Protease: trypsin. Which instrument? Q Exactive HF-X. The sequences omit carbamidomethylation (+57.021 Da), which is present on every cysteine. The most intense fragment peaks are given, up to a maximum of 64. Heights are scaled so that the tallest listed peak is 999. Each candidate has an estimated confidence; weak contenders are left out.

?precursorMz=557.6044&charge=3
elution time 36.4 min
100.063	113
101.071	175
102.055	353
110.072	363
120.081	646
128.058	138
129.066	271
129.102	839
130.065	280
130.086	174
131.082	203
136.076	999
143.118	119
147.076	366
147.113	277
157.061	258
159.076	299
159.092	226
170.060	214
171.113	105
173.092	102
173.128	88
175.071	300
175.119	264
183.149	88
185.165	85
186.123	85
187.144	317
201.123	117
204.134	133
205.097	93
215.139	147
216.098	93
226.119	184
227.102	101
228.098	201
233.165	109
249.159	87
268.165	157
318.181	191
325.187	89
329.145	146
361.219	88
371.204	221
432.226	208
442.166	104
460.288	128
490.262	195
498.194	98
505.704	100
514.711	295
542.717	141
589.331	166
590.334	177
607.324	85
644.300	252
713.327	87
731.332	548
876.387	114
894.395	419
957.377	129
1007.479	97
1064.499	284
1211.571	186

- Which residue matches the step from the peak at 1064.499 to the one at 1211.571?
  For a gap of 147.072, the match is phenylalanine (F), with residue mass 147.068.

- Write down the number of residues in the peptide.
  Length: 16 residues.

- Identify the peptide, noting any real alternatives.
  SSATIFGLYSSADHSK (99%)

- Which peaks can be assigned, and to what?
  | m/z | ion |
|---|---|
| 110.072 | immonium H |
| 120.081 | immonium F |
| 129.102 | y1-H2O |
| 130.086 | y1-NH3 |
| 131.082 | int(SA-CO) |
| 136.076 | immonium Y |
| 143.118 | int(GL-CO) |
| 147.076 | a2 |
| 147.113 | y1 |
| 157.061 | b2-H2O |
| 159.076 | int(SA) |
| 171.113 | int(GL) |
| 173.092 | int(AT) |
| 175.071 | b2 |
| 187.144 | int(TI-CO) |
| 205.097 | int(FG) |
| 215.139 | int(TI) |
| 228.098 | b3-H2O |
| 318.181 | int(IFG) |
| 329.145 | b4-H2O |
| 371.204 | y3 |
| 644.300 | y6 |
| 713.327 | y7-H2O |
| 731.332 | y7 |
| 876.387 | y8-H2O |
| 894.395 | y8 |
| 1007.479 | y9 |
| 1064.499 | y10 |
| 1211.571 | y11 |